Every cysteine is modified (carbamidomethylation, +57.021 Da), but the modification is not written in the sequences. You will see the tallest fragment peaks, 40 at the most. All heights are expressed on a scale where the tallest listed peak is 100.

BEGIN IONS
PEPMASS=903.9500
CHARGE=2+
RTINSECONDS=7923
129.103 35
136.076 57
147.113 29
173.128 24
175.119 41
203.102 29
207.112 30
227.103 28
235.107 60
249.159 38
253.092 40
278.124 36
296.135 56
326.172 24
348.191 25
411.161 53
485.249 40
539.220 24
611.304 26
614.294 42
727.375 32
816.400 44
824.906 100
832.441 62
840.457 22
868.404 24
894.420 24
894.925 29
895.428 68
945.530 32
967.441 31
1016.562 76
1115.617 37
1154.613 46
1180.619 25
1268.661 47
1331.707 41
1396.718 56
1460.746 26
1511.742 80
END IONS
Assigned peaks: y1+ +R = 175.119; y3+ +YF = 485.249; y4+ +E = 614.294; y5+ +I = 727.375; y6+ +L = 840.457; y9+ +SNL = 1154.613; y10+ +N = 1268.661; y11+ +Q = 1396.718; y12+ +D = 1511.742; y13++ +H = 824.906; b3+ +SAH = 296.135; b4+ +D = 411.161; b5+ +Q = 539.220; b3-H2O+ = 278.124; p-NH3++ = 895.428; int. HD = 253.092; imm. Y = 136.076
Possible identities:
  SAHDQNSNLLIEYFR	fairly high, 90%
Mods: none
Formula: C79H119N23O26
Calculated monoisotopic mass: 1805.8697 Da
Protein: Protein-glutamine gamma-glutamyltransferase 2 (TGM2, P21980)
Location: 303-317
Taxon: Homo sapiens
Precursor neutral mass: 1805.885 Da

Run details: Sample species: Homo sapiens. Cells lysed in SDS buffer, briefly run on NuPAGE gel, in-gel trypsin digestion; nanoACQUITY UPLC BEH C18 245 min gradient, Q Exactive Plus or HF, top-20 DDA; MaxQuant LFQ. Sample details: material: cultured cells; medium: RPMI 1640 with 10% fetal calf serum. For these spectra the fragmentation method was HCD.